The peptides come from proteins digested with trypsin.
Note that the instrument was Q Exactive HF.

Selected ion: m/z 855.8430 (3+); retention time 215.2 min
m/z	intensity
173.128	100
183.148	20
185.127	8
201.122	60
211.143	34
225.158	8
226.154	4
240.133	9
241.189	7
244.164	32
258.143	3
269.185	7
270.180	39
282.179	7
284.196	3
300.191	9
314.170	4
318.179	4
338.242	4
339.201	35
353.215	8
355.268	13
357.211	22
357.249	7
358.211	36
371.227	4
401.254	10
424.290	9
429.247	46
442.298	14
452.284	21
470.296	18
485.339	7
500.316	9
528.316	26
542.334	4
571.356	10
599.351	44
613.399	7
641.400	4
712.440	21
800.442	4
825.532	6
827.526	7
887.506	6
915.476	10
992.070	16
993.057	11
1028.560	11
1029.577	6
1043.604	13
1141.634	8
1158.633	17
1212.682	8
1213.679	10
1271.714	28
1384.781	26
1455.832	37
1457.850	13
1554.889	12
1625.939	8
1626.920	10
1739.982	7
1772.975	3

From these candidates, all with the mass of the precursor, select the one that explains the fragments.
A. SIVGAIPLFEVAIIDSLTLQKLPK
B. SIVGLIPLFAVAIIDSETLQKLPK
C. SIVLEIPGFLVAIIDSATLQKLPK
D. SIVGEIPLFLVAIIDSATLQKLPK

Which one? B, SIVGLIPLFAVAIIDSETLQKLPK. In terms of matched b and y ions, the counts are 9 for A, 17 for B, 7 for C and 9 for D.

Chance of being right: 0.99
Matched peaks:
a2: 173.128
int(IP-CO): 183.148
int(AI): 185.127
b2: 201.122
int(IP): 211.143
y2-H2O: 226.154
y2: 244.164
int(IVG): 270.180
b3-H2O: 282.179
int(GLI): 284.196
b3: 300.191
int(FAV): 318.179
b4-H2O: 339.201
b4: 357.211
y3: 357.249
int(PLF): 358.211
int(PLFA): 429.247
a5: 442.298
b5-H2O: 452.284
b5: 470.296
y4: 485.339
int(PLFAV): 528.316
int(PLFAVA): 599.351
y5: 613.399
y7: 827.526
y18 2+: 992.070
y9: 1043.604
y10: 1158.633
y11: 1271.714
y12: 1384.781
y13: 1455.832
y14: 1554.889
y15: 1625.939